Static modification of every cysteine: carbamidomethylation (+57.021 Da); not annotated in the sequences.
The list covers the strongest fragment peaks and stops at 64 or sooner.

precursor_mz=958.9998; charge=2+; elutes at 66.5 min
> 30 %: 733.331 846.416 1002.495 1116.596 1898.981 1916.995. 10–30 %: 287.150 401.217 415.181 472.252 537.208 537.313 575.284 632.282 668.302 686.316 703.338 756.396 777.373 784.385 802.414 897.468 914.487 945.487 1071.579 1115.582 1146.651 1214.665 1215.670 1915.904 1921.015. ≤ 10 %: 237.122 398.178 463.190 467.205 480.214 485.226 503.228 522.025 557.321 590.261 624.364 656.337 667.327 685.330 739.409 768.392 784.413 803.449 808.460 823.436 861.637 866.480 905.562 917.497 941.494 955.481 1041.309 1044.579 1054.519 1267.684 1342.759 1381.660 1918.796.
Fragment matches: 401.22 (y3), 472.25 (y4), 632.28 (y5), 733.33 (y6), 846.42 (y7), 945.49 (y8), 1002.50 (y9), 1115.58 (y10), 1214.67 (y11), 503.23 (b4), 590.26 (b5), 703.34 (b6), 802.41 (b7), 1071.58 (b10), 398.18 (b3-18), 685.33 (b6-18), 686.32 (b6-17), 784.39 (b7-18), 897.47 (b8-18), 955.48 (b9-17), 1267.68 (b12-18), 287.15 (a2), 1917.00 (parent), 1215.67 (y11 isotope)
Interpretation: QWTSSLVLGVITCAPER 99%
Chemical formula: C84H137N23O26S
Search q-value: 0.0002
From protein: Neuralized-like protein 4 (NEURL4, Q96JN8)
Position in protein: 1184-1200
Protein's organism: Homo sapiens

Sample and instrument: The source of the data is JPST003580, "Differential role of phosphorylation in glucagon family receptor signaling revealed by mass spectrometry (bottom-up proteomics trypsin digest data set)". This one is from Homo sapiens. The sample: strain: FreeStyle 293-F; material: cells; treatment: biotinylated GCGR antagonist; dose: 1 µM; time: 10 min. The proteins were cleaved with trypsin.